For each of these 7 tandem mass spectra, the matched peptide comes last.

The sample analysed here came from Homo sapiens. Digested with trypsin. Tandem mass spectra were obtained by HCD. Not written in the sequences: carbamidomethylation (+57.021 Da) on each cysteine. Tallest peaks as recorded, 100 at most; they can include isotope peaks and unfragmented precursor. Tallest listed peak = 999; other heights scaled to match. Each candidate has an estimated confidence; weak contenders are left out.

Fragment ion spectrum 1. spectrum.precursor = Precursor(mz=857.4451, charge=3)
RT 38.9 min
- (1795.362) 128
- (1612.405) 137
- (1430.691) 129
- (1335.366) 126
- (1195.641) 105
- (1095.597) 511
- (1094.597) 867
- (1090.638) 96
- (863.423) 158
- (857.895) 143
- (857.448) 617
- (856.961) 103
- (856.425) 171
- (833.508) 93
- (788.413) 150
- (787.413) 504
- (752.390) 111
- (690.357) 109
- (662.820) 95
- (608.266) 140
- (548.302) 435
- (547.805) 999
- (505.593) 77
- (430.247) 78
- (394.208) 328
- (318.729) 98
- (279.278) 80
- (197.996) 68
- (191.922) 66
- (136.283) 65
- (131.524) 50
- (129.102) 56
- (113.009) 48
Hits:
  PSQLQAHTPASQQTPPLPPYASPR via the M+1 peak: 90%
Mods: none; Matched intensity: 61%; Organism: Homo sapiens
Fragment matches:
y(7)++: 394.208
y(4): 430.247
y(10)++: 547.805
y(10)++ 13C: 548.302
y(6): 690.357
y(7): 787.413
y(7) 13C: 788.413
b(8): 863.423
y(10): 1094.597
y(10) 13C: 1095.597
y(11): 1195.641

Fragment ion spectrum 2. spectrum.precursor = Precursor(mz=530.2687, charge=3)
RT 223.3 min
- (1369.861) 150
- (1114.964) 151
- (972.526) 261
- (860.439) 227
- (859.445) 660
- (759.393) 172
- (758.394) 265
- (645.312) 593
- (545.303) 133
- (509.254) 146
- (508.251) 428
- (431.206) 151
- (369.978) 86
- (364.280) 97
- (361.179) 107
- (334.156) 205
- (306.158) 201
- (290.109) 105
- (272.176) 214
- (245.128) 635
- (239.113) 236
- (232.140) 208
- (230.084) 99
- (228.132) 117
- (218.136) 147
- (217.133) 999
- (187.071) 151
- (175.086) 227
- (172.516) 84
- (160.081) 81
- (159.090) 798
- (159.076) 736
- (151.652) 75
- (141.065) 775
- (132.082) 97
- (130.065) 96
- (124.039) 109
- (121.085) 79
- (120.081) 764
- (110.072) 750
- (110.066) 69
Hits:
  GQ(+0.98)PFWLTLHFEGR: 99%
Mods: deamidation on Q2; Matched intensity: 73%; Organism: Homo sapiens
Fragment matches:
immonium H: 110.072
immonium F: 120.081
immonium F 13C: 121.085
a(2): 159.076
immonium W: 159.090
a(2) 13C: 160.081
b(2): 187.071
internal-PF-CO: 217.133
internal-PF-CO 13C: 218.136
y(2): 232.140
internal-PF: 245.128
internal-FW-CO: 306.158
internal-FW: 334.156
y(3): 361.179
internal-PFW: 431.206
y(4): 508.251
y(4) 13C: 509.254
y(5): 645.312
y(6): 758.394
y(6) 13C: 759.393
y(7): 859.445
y(8): 972.526

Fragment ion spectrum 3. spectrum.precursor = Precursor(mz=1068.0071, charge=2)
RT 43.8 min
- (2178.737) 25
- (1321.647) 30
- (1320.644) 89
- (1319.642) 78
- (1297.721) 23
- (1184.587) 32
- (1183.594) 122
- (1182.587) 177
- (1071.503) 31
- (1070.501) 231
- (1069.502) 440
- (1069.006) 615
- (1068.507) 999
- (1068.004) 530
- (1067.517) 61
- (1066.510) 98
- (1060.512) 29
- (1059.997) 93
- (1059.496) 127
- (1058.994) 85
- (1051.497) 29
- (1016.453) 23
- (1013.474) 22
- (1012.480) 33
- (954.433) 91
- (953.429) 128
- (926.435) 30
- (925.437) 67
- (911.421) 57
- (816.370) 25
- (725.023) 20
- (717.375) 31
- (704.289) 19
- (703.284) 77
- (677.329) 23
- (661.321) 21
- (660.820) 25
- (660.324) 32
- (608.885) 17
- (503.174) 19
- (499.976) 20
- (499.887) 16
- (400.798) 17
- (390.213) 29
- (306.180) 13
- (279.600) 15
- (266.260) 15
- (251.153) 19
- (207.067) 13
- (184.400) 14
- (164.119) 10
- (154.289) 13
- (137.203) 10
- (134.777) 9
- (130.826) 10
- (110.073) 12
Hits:
  ISEEEDLHLGTSFSAETNR: 90%
Mods: none; Matched intensity: 83%; Organism: Homo sapiens
Fragment matches:
immonium H: 110.073
internal-LH: 251.153
y(3): 390.213
y(12)++: 660.324
y(12)++ 13C: 660.820
y(12)++ 13C2: 661.321
y(6): 677.329
b(6): 703.284
b(6) 13C: 704.289
b(7): 816.370
y(8): 911.421
a(8): 925.437
a(8) 13C: 926.435
b(8): 953.429
b(8) 13C: 954.433
y(9): 1012.480
y(10)-H2O: 1051.497
precursor-H2O++: 1058.994
precursor-NH3++: 1059.496
precursor-NH3++ 13C: 1059.997
precursor++: 1068.004
precursor++ 13C: 1068.507
precursor++ 13C2: 1069.006
precursor++ 13C3: 1069.502
y(11): 1182.587
y(11) 13C: 1183.594
y(12): 1319.642
y(12) 13C: 1320.644
y(12) 13C2: 1321.647

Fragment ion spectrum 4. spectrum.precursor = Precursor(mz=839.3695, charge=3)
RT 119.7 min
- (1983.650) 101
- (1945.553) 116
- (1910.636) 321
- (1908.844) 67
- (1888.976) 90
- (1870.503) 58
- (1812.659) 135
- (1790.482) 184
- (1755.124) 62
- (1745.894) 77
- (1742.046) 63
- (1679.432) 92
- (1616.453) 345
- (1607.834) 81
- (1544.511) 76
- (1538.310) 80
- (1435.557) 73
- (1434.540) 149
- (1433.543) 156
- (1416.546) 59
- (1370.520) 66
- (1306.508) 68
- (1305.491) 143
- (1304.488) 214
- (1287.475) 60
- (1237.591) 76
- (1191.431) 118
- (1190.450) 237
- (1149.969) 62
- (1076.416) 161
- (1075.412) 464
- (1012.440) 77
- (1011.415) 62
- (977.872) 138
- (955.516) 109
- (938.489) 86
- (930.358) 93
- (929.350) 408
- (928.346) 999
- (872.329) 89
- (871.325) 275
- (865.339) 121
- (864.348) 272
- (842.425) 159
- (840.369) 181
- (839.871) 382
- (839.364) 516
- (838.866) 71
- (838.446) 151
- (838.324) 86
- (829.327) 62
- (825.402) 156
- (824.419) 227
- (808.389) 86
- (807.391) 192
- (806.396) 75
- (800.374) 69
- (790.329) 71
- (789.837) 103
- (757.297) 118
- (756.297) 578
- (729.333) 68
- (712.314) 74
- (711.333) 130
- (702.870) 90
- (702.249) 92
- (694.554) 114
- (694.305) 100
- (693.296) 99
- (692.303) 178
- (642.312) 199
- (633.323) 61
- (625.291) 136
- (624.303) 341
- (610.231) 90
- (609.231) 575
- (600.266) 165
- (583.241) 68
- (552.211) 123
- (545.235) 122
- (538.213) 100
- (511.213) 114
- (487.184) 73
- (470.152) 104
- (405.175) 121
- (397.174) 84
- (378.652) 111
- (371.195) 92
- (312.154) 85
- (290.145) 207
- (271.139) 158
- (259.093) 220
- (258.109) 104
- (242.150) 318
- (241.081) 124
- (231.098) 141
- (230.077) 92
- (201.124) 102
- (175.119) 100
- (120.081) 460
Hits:
  EEVGNISILQENDFGDFGM(+15.99)DDR: 99%
Mods: oxidation on M19; Matched intensity: 66%; Organism: Homo sapiens
Fragment matches:
immonium F: 120.081
y(1): 175.119
internal-IS: 201.124
internal-ND: 230.077
a(2): 231.098
b(2)-H2O: 241.081
internal-LQ: 242.150
internal-QE: 258.109
b(2): 259.093
internal-VGN: 271.139
y(2): 290.145
internal-LQE: 371.195
y(6)++: 378.652
b(4)-H2O: 397.174
y(3): 405.175
b(5)-H2O: 511.213
y(9)++: 538.213
y(5)-CH4SO: 545.235
y(4): 552.211
y(5): 609.231
y(5) 13C: 610.231
b(6)-H2O: 624.303
b(6)-NH3: 625.291
b(6): 642.312
y(6)-CH4SO: 692.303
b(7)-H2O: 711.333
b(7)-NH3: 712.314
b(7): 729.333
y(6): 756.297
y(6) 13C: 757.297
b(8)-H2O: 824.419
b(8)-NH3: 825.402
y(14)-NH3++: 829.327
precursor+++: 839.364
b(8): 842.425
y(8)-CH4SO: 864.348
y(7): 871.325
y(7) 13C: 872.329
y(8): 928.346
y(8) 13C: 929.350
y(8) 13C2: 930.358
b(9)-NH3: 938.489
b(9): 955.516
y(9)-CH4SO: 1011.415
y(9): 1075.412
y(9) 13C: 1076.416
y(10): 1190.450
y(11)-NH3: 1287.475
y(11): 1304.488
y(11) 13C: 1305.491
y(12): 1433.543
y(12) 13C: 1434.540

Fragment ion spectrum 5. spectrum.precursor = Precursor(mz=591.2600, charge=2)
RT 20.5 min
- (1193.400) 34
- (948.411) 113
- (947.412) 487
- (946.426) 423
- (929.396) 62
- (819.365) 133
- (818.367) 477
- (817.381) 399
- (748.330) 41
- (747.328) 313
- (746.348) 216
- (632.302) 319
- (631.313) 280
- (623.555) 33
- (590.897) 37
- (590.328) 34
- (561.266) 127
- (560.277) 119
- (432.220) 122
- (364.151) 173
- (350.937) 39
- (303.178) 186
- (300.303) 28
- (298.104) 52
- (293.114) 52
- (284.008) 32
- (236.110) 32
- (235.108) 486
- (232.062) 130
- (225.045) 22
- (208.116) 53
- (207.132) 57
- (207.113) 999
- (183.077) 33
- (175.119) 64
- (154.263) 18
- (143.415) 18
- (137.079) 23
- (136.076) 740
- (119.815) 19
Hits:
  AYEADAQ(+0.98)EQR: 98%
Mods: deamidation on Q7; Matched intensity: 71%; Organism: Homo sapiens
Fragment matches:
immonium Y: 136.076
immonium Y 13C: 137.079
y(1): 175.119
a(2): 207.113
a(2) 13C: 208.116
b(2): 235.108
b(2) 13C: 236.110
internal-YE: 293.114
y(2): 303.178
b(3): 364.151
y(3): 432.220
y(4): 561.266
y(5): 632.302
y(6): 747.328
y(6) 13C: 748.330
y(7): 818.367
y(7) 13C: 819.365
y(8)-H2O: 929.396
y(8): 947.412
y(8) 13C: 948.411

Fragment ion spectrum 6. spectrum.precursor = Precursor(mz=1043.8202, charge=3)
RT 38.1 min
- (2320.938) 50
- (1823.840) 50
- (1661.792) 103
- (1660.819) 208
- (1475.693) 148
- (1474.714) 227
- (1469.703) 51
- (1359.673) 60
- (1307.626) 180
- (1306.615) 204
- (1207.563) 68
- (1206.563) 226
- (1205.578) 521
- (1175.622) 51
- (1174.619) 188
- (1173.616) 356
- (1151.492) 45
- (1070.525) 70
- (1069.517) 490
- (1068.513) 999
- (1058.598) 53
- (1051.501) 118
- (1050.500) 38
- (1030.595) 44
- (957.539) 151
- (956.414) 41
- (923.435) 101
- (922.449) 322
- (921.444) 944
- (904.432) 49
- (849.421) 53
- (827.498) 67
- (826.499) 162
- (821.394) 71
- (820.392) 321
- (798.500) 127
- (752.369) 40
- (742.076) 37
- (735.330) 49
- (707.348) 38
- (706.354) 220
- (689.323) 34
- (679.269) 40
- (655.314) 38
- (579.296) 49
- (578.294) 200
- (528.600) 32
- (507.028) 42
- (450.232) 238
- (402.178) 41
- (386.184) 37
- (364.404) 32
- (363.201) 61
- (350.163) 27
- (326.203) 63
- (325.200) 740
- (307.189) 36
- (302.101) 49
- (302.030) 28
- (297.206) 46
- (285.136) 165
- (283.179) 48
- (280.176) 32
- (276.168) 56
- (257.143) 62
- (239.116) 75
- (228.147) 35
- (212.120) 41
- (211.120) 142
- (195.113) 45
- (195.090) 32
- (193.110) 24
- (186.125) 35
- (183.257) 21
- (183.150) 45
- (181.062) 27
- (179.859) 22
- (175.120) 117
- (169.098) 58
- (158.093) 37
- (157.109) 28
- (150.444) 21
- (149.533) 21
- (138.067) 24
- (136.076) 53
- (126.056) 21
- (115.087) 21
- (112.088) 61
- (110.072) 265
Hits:
  PARPPPPIMTDGEDADYTHFTNQQSSTR: 99%
Mods: none; Matched intensity: 81%; Organism: Homo sapiens
Fragment matches:
immonium H: 110.072
immonium R-NH3: 112.088
immonium Y: 136.076
y(1)-H2O: 157.109
y(1)-NH3: 158.093
b(2): 169.098
y(1): 175.120
internal-PP: 195.113
internal-TH-CO: 211.120
internal-AR: 228.147
internal-TH: 239.116
internal-HF-CO: 257.143
y(2): 276.168
internal-HF: 285.136
a(3): 297.206
internal-DGE: 302.101
b(3)-H2O: 307.189
b(3): 325.200
b(3) 13C: 326.203
y(3): 363.201
internal-THF: 386.184
internal-YTH: 402.178
y(4): 450.232
y(5): 578.294
y(5) 13C: 579.296
internal-PPIMTD: 655.314
y(6)-NH3: 689.323
y(6): 706.354
a(8): 798.500
y(7): 820.392
y(7) 13C: 821.394
b(8): 826.499
b(8) 13C: 827.498
y(8): 921.444
y(8) 13C: 922.449
b(9): 957.539
a(10): 1030.595
y(9)-H2O: 1050.500
b(10): 1058.598
y(9): 1068.513
y(9) 13C: 1069.517
y(9) 13C2: 1070.525
b(11): 1173.616
b(11) 13C: 1174.619
b(11) 13C2: 1175.622
y(10): 1205.578
y(11): 1306.615
y(11) 13C: 1307.626
b(13): 1359.673
b(14): 1474.714
b(17): 1823.840

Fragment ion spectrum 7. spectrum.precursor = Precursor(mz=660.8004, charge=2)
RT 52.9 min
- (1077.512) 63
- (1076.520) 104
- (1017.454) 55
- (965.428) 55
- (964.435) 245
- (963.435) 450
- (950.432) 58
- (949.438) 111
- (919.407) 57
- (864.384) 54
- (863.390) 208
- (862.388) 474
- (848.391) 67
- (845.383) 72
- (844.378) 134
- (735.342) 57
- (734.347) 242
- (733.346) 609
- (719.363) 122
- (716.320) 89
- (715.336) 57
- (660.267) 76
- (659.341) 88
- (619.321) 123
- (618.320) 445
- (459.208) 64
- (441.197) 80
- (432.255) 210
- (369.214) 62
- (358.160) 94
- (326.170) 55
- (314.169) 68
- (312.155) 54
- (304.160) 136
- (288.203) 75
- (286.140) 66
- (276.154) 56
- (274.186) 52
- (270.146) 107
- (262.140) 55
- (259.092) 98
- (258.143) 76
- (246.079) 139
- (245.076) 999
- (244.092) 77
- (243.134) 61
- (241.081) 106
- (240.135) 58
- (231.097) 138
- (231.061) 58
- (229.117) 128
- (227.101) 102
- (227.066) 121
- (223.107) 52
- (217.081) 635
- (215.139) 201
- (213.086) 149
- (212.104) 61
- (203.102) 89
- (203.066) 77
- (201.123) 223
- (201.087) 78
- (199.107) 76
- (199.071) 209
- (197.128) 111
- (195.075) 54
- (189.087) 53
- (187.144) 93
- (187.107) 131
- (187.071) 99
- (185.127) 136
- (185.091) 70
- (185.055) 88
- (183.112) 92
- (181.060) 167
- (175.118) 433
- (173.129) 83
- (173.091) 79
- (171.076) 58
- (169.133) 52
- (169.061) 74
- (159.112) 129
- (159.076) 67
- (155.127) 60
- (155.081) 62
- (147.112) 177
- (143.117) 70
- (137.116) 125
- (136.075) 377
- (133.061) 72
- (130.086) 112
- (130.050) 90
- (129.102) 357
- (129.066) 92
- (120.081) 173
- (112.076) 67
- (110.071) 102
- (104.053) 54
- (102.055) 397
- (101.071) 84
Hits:
  DELTEDGEGSIR: 99%
Mods: none; Matched intensity: 48%; Organism: Homo sapiens
Fragment matches:
immonium E: 102.055
y(1): 175.118
a(2): 217.081
b(2)-H2O: 227.066
internal-GSI-H2O: 240.135
internal-GEG: 244.092
b(2): 245.076
b(2) 13C: 246.079
internal-GSI: 258.143
y(2): 288.203
b(3): 358.160
y(4): 432.255
b(4)-H2O: 441.197
b(4): 459.208
y(6): 618.320
y(6) 13C: 619.321
y(7)-H2O: 715.336
y(7)-NH3: 716.320
y(7): 733.346
y(7) 13C: 734.347
y(8)-H2O: 844.378
y(8)-H2O 13C: 845.383
y(8): 862.388
y(8) 13C: 863.390
y(9): 963.435
y(9) 13C: 964.435
y(10): 1076.520